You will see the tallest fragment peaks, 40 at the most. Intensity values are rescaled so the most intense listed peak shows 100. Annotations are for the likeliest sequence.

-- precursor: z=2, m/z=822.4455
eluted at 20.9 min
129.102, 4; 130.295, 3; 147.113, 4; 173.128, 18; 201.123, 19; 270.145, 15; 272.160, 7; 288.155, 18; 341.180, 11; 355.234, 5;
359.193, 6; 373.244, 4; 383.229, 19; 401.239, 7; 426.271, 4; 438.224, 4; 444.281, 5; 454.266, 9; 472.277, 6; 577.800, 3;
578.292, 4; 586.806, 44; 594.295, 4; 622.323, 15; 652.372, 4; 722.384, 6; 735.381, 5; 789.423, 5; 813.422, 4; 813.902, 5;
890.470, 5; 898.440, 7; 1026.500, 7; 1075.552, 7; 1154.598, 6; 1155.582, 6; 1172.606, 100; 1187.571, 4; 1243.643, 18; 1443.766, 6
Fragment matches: 147.113 is y1 +K, 652.372 is y5, 789.423 is y6 +H, 890.470 is y7 +T, 1075.552 is y9 +GQ, 1172.606 is y10 +P, 586.806 is y10^2, 1243.643 is y11 +A, 622.323 is y11^2, 1443.766 is y13 +SL, 722.384 is y13^2, 201.123 is b2 +SI, 288.155 is b3 +S, 401.239 is b4 +L, 472.277 is b5 +A, 129.102 is y1-18, 1154.598 is y10-18, 1155.582 is y10-17, 577.800 is y10-18^2, 578.292 is y10-17^2, 270.145 is b3-18, 383.229 is b4-18, 454.266 is b5-18, 173.128 is a2, 373.244 is a4, 444.281 is a5, 272.160 is int SLA
Top hit: SISLAPGQTHTLYQK
Confidence: near certain
Formula: C73H118N20O23
Calculated monoisotopic mass: 1642.8679 Da
Precursor mass error: +5.2 ppm
Share of listed intensity explained: 84%
Bond coverage: 9 of 14
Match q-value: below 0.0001
Protein's organism: Akkermansia muciniphila
Order not fixed by the main ion series: S1-I2, G7-Q8, T11-Q14

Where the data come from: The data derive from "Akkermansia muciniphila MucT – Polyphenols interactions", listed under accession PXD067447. The material is from Akkermansia muciniphila ATCC BAA-835. The sample: strain: MucT (ATCC BAA-835); material: cells; medium: basal medium; treatment: vehicle control; time: 12 h. The digestion used trypsin. The mass spectrometer used was Orbitrap Exploris 480, with HCD as the fragmentation method.